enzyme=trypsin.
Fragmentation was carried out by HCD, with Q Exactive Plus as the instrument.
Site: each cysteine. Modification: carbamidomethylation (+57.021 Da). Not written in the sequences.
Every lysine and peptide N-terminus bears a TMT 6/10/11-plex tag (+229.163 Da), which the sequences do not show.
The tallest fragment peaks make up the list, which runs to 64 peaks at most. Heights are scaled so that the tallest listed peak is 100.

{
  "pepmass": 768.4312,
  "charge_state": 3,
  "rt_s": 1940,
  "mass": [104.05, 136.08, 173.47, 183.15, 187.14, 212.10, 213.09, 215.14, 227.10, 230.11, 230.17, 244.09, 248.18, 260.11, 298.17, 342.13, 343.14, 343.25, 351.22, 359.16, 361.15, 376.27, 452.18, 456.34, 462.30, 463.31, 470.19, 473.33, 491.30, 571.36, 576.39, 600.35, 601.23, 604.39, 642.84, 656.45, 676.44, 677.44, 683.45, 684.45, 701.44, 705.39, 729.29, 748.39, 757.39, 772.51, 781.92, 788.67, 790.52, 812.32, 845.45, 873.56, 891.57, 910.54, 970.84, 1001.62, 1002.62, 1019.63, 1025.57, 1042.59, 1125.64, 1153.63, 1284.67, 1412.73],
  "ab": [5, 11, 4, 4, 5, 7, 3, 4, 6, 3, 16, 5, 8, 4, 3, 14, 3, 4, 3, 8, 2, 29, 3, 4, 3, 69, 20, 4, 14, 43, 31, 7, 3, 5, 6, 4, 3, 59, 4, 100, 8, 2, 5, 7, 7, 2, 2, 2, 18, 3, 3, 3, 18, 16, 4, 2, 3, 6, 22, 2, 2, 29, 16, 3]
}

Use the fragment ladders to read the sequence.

A precursor at m/z 768.4312 with charge 3+ means a neutral mass of 2302.272 Da.

Starting from water plus a proton (19.018), the y series reads from the C-terminus:
y1 376.27: +357.25 = K(+229.16)
y2 463.31: +87.04 = S
y3 576.39: +113.08 = L/I
y4 677.44: +101.05 = T
y5 790.52: +113.08 = L/I
y6 891.57: +101.05 = T
y7 1019.63: +128.06 = Q
From the final y ion to the full peptide (MH+): 1283.65 = an unassigned stretch

From a start of one proton (1.007), the b ions read from the N-terminal end:
b1 343.25: +342.24 = L/I with the terminal +229.16
b2 456.34: +113.09 = L/I
b3 571.36: +115.02 = D
b4 684.45: +113.09 = L/I
b6 910.54: +226.09 = a gap that could be E + P
b7 1025.57: +115.03 = D
b8 1153.63: +128.06 = Q
b9 1284.67: +131.04 = M
b10 1412.73: +128.06 = Q

Combined: LLDL<226.09>DQMQTLTLSK. These steps give only the mass of each gap. Leu and Ile weigh the same, so both are written L.

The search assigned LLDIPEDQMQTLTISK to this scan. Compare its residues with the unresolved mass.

Gap 226.09 -> PE (226.095)
Its calculated mass is 2302.286 Da, and the precursor gives 2302.272.

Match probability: 0.99
Assigned peaks:
Imm-M: 104.05
internal-TL-CO: 187.14
internal-QT-H2O: 212.10
internal-TL: 215.14
internal-PE: 227.10
internal-QT: 230.11
tag ion: 230.17
internal-DQ: 244.09
internal-QM: 260.11
internal-PED: 342.13
internal-MQT-H2O: 343.14
b1: 343.25
internal-MQT: 361.15
y1: 376.27
b2: 456.34
y2: 463.31
internal-PEDQ: 470.19
b3: 571.36
y3: 576.39
internal-PEDQM: 601.23
a4: 656.45
y4: 677.44
b4: 684.45
internal-PEDQMQ: 729.29
y5-H2O: 772.51
y5: 790.52
y6-H2O: 873.56
y6: 891.57
b6: 910.54
y7-H2O: 1001.62
y7: 1019.63
b7: 1025.57
a8: 1125.64
b8: 1153.63
b9: 1284.67
b10: 1412.73